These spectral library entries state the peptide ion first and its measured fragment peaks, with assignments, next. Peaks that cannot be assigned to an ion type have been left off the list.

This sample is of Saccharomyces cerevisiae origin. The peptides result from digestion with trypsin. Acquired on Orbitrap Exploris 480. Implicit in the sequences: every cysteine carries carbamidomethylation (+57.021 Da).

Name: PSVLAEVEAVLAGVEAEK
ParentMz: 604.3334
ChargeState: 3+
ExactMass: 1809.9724
mass_to_charge: [102.055, 129.103, 147.114, 229.118, 258.145, 284.162, 347.193, 397.250, 458.219, 468.282, 476.238, 579.318, 597.323, 632.325, 696.392, 703.359, 816.445, 825.436, 896.473]
rel: [39, 18, 15, 14, 11, 12, 25, 18, 14, 18, 25, 14, 78, 100, 40, 87, 60, 33, 45]
assignment: ["imm(E)", "y1-H2O", "y1", "int(EV)", "y2-H2O", "b3", "y3", "b4", "y4-H2O", "b5", "y4", "b6-H2O", "b6", "y6", "b7", "y7", "y8", "b8", "b9"]
Certainty: confident

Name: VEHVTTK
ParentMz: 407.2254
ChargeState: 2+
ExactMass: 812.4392
mass_to_charge: [102.055, 110.071, 129.102, 130.087, 147.113, 201.123, 209.141, 229.119, 237.135, 248.159, 249.099, 267.110, 293.172, 348.167, 348.688, 349.207, 357.696, 366.177, 448.278, 585.336, 714.373]
rel: [22, 49, 65, 39, 51, 82, 22, 25, 51, 16, 17, 30, 100, 22, 47, 54, 13, 60, 44, 77, 64]
assignment: ["imm(E)", "imm(H)", "y1-H2O", "y1-NH3", "y1", "a2", "int(HV-CO)", "b2", "int(HV)", "y2", "int(EH-H2O)", "int(EH)", "y5^2+", "b3-H2O", "y6-H2O^2+", "y3", "y6^2+", "b3", "y4", "y5", "y6"]
Certainty: confident